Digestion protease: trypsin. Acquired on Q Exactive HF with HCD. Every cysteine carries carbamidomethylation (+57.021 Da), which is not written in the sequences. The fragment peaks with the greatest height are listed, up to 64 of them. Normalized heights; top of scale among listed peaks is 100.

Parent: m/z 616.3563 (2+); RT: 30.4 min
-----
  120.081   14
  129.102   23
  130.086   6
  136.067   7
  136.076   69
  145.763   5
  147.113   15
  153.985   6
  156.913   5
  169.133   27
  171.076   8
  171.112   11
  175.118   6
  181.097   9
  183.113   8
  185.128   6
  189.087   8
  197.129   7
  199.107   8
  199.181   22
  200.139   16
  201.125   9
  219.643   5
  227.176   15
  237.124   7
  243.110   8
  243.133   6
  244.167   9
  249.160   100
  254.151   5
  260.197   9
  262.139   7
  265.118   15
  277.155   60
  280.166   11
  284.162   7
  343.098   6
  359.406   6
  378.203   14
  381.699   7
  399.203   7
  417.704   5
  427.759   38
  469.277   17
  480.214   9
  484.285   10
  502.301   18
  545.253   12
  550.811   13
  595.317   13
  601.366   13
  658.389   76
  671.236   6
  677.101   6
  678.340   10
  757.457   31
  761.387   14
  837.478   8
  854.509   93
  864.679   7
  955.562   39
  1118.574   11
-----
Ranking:
* IYTPVGVNQLK - confident
PTMs: none
Chemical formula: C57H94N14O16
Calculated monoisotopic mass: 1230.6972 Da
Error: +0.7 ppm
Cleavages seen: 8 of 10
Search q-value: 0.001
Observed mass: 1230.698 Da
Order not fixed by the main ion series: I1-Y2, N8-Q9
Marked peaks: 147.113 [y1] | 260.197 [y2] | 502.301 [y4] | 601.366 [y5] | 658.389 [y6] | 757.457 [y7] | 854.509 [y8] | 427.759 [y8^2] | 955.562 [y9] | 277.155 [b2] | 378.203 [b3] | 129.102 [y1-H2O] | 130.086 [y1-NH3] | 484.285 [y4-H2O] | 837.478 [y8-NH3] | 469.277 [y9-H2O^2] | 550.811 [y10-H2O^2] | 249.160 [a2] | 169.133 [int(PV-CO)] | 171.112 [int(TP-CO)] | 181.097 [int(TP-H2O)] | 197.129 [int(PV)] | 199.107 [int(TP)] | 237.124 [int(YT-CO)] | 243.110 [int(NQ)] | 254.151 [int(PVG)] | 265.118 [int(YT)] | 595.317 [int(PVGVNQ)] | 136.076 [imm. Y]